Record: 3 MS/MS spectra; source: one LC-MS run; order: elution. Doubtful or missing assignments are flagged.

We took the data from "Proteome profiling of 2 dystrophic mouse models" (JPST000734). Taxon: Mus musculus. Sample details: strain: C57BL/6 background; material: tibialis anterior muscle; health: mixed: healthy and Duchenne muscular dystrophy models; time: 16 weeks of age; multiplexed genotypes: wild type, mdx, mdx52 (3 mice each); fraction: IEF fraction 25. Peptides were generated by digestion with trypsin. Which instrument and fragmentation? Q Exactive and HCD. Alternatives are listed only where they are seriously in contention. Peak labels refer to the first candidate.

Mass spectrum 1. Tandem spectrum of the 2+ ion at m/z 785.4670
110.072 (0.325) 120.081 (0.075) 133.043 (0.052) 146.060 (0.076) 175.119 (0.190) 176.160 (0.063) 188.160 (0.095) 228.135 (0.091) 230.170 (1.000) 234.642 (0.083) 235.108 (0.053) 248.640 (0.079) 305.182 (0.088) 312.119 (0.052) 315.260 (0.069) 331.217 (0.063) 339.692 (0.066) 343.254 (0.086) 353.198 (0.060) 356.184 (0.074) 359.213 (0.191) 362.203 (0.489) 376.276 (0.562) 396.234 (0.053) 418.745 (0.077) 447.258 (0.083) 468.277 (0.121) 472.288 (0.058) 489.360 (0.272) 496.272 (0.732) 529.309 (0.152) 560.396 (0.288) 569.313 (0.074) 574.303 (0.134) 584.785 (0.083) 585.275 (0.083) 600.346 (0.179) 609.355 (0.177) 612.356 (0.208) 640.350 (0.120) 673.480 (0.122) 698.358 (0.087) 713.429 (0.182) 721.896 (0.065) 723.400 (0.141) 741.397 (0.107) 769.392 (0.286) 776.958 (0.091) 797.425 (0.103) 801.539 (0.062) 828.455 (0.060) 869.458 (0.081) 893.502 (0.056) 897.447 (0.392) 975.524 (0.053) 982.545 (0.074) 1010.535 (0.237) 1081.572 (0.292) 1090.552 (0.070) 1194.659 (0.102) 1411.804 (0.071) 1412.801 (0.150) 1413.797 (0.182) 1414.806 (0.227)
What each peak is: 376.276 -> y1; 489.360 -> y2; 560.396 -> y3; 673.480 -> y4; 801.539 -> y5; 343.254 -> b1; 569.313 -> b3; 640.350 -> b4; 769.392 -> b5; 897.447 -> b6; 1010.535 -> b7; 1081.572 -> b8; 1194.659 -> b9; 315.260 -> a1; 612.356 -> a4; 741.397 -> a5; 869.458 -> a6; 982.545 -> a7; 776.958 -> precursor-NH3²⁺; 230.170 -> whole tag
Sequence: (+229.16)-LD(-18.01)EAEQLALK(+229.16)
Match confidence: 0.40
Not ruled out: (+229.16)-LD(-18.01)EAEQIALK(+229.16), 0.40

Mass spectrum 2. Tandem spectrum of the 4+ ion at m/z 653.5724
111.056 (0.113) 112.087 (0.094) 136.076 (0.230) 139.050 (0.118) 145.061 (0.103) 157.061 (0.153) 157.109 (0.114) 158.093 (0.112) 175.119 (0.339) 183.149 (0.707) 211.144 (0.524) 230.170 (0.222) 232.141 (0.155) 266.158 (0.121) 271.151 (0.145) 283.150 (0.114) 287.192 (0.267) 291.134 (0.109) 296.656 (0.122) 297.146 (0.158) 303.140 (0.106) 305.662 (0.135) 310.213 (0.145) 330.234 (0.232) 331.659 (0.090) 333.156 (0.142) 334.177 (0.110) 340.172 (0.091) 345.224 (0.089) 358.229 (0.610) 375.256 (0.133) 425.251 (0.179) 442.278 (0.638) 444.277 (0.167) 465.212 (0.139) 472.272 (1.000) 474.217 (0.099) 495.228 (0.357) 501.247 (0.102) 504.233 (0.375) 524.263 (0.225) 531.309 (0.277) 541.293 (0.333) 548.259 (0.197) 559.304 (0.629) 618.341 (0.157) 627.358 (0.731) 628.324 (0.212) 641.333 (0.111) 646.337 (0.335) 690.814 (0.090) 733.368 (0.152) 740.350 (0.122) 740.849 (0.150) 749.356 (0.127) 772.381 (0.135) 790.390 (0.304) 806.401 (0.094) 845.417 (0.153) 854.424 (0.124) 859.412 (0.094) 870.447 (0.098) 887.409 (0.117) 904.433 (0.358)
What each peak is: 175.119 -> y1; 232.141 -> y2; 345.224 -> y3; 442.278 -> y4; 627.358 -> y6; 870.447 -> y9; 749.356 -> y14²⁺; 854.424 -> y16²⁺; 287.192 -> b1; 358.229 -> b2; 472.272 -> b3; 559.304 -> b4; 646.337 -> b5; 733.368 -> b6; 790.390 -> b7; 904.433 -> b8; 157.109 -> y1-H2O; 158.093 -> y1-NH3; 425.251 -> y4-NH3; 690.814 -> y13-H2O²⁺; 740.350 -> y14-H2O²⁺; 845.417 -> y16-H2O²⁺; 541.293 -> b4-H2O; 628.324 -> b5-H2O; 772.381 -> b7-H2O; 887.409 -> b8-NH3; 330.234 -> a2; 444.277 -> a3; 531.309 -> a4; 618.341 -> a5; 145.061 -> internal-SG; 183.149 -> internal-PL-CO; 211.144 -> internal-PL; 310.213 -> internal-PLV; 112.087 -> Imm-R-NH3; 136.076 -> Imm-Y; 230.170 -> whole tag; 740.849 -> y14-H2O²⁺ 13C
Sequence: (+229.16)-GANSSSGNPLVYLDVGADGQPLGR + a calcium ion in place of two protons (+37.947 Da) (site open)
Match confidence: 0.90

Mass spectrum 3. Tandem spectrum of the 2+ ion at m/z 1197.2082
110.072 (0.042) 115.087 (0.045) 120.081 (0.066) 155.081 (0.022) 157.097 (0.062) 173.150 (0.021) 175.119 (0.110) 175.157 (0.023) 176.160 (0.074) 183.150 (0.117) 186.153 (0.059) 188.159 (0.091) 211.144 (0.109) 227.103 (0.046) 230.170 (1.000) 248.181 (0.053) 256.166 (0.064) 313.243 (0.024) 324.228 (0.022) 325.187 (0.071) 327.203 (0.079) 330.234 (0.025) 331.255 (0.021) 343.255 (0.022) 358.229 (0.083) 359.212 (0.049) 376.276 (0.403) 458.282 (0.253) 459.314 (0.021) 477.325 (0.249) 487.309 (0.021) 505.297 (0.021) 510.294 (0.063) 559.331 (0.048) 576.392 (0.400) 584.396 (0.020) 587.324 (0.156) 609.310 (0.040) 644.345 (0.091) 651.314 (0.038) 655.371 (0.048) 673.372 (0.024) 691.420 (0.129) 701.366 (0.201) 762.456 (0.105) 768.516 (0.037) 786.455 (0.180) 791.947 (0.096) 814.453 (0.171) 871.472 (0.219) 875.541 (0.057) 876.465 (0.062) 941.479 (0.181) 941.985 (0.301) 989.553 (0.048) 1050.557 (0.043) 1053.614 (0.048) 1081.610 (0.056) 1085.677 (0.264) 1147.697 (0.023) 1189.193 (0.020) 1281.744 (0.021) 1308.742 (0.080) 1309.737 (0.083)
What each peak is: 376.276 -> y1; 477.325 -> y2; 576.392 -> y3; 691.420 -> y4; 762.456 -> y5; 875.541 -> y6; 1085.677 -> y8; 458.282 -> b1; 587.324 -> b2; 644.345 -> b3; 701.366 -> b4; 814.453 -> b5; 871.472 -> b6; 1081.610 -> b8; 1308.742 -> b10; 459.314 -> y2-H2O; 559.331 -> a2; 673.372 -> a4; 786.455 -> a5; 1053.614 -> a8; 155.081 -> internal-GP; 183.150 -> internal-PL-CO; 211.144 -> internal-PL; 324.228 -> internal-IPL; 325.187 -> internal-PLN; 510.294 -> internal-PLLAD; 230.170 -> whole tag; 1309.737 -> b10 13C
Sequence: (+229.16)-K(+100.02)EGGLGPLNIPLLADVTK(+229.16)
Match confidence: 0.90